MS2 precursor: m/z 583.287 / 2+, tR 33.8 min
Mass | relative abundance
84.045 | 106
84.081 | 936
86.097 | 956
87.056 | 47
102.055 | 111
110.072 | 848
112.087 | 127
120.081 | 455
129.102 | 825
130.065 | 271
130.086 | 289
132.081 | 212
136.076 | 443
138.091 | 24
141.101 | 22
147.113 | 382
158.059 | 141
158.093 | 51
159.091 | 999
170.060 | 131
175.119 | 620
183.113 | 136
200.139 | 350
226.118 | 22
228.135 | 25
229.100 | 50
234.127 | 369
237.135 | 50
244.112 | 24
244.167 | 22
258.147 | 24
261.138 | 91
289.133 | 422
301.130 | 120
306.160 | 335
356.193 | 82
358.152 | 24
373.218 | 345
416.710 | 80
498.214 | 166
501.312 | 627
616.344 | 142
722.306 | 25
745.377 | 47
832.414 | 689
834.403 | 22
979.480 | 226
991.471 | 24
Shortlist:
  WFSEDKPTR (prob. 99%)
Mods: none | Formula: C53H76N14O16 | Explained intensity: 48% | Observed mass: 1164.559 Da
Assignments: 84.045 (E-H2O immonium), 84.081 (K-NH3 immonium), 102.055 (E immonium), 112.087 (R-NH3 immonium), 120.081 (F immonium), 158.093 (y1-NH3), 159.091 (W immonium), 175.119 (y1), 306.160 (a2), 356.193 (y3-NH3), 373.218 (y3), 416.710 (y7(2+)), 501.312 (y4), 616.344 (y5), 745.377 (y6), 832.414 (y7), 979.480 (y8)

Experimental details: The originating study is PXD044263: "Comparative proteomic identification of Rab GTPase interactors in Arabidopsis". The biological material was derived from Arabidopsis thaliana. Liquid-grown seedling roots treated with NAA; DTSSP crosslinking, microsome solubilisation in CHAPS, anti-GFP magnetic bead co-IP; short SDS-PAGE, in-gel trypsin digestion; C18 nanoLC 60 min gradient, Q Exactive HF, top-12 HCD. Experimental condition: strain: Col-0; material: roots; treatment: naphthyl acetic acid; dose: 5 µM; time: 3 days after treatment (17 days growth); medium: 0.3x Murashige and Skoog, 1% sucrose, liquid; extract: anti-GFP co-immunoprecipitation of crosslinked microsomes. Peptides were generated by digestion with trypsin.